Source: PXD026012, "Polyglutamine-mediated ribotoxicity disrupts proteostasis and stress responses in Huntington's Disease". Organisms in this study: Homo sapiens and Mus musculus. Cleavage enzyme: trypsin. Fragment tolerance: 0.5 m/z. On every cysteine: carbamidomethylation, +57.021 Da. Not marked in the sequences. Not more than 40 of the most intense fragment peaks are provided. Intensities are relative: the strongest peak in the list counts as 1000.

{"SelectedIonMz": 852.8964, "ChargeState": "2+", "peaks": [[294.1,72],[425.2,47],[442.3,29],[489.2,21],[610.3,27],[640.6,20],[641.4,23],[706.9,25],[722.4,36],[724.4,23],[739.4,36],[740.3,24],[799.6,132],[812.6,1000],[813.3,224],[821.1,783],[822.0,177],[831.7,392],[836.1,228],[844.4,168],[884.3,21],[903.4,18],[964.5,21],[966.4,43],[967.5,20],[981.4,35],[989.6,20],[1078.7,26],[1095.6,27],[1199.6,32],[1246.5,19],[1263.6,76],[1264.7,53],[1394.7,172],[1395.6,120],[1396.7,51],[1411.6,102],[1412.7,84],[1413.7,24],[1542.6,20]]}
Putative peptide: (carb)-RIEPAEELNSNDM(ox)K
P(correct): 0.35
Precursor neutral mass: 1703.778 Da
Assignments: y2 +M(ox)K at 294.1 | y6 at 724.4 | y8 +EL at 966.4 | y11 +PAE at 1263.6 | b3 +(carb)-RIE at 442.3 | b6 +PAE at 739.4 | b8 +EL at 981.4 | b9 +N at 1095.6 | b12 +SND at 1411.6 | y11-NH3 at 1246.5 | b3-NH3 at 425.2 | b6-NH3 at 722.4 | b8-NH3 at 964.5 | b9-NH3 at 1078.7 | b12-NH3 at 1394.7 | y8+i at 967.5 | y11+i at 1264.7 | b12-NH3+i at 1395.6 | b12+i at 1412.7